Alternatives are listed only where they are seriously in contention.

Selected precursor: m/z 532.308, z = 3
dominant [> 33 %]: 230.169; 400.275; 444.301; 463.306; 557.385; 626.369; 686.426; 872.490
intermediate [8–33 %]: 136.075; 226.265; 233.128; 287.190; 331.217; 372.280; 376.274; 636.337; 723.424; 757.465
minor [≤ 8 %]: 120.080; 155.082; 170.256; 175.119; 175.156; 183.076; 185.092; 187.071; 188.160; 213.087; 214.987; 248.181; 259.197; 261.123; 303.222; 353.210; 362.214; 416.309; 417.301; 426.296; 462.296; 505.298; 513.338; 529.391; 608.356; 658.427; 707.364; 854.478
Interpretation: [+229.1629]-TLLEADPYSK[+229.1629]
Probability correct: 99%
Next best: n/a
Calculated monoisotopic mass: 1593.9020 Da
Explained intensity: 79%
Protein match: Serine-protein kinase ATM (ATM, Q13315)
Species: Homo sapiens
Neutral mass: 1593.902 Da
Fragment assignments:
463.306 → y2
626.369 → y3
686.426 → b4
230.169 → whole tag
872.490 → b6
557.385 → b3
444.301 → b2
233.128 → internal PY-CO
376.274 → y1
723.424 → y4
331.217 → b1
136.075 → imm Y
757.465 → b5
362.214 → y4^2
353.210 → y4-H2O^2
261.123 → internal PY
187.071 → internal AD
608.356 → y3-H2O
416.309 → a2
303.222 → a1
185.092 → internal DP-CO
658.427 → a4
529.391 → a3
213.087 → internal DP
854.478 → b6-H2O

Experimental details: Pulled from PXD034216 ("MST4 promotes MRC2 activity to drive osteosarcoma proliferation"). The sample was prepared from Homo sapiens. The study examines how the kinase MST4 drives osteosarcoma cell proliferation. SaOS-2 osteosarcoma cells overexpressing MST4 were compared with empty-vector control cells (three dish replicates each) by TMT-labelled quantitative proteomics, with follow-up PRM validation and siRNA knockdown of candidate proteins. Experimental condition: strain: SaOS-2; material: osteosarcoma cells; tmt mix: MST4 overexpression and empty vector control, three replicates each. The proteins were cleaved with trypsin. Instrument = Orbitrap Fusion; fragmentation = HCD.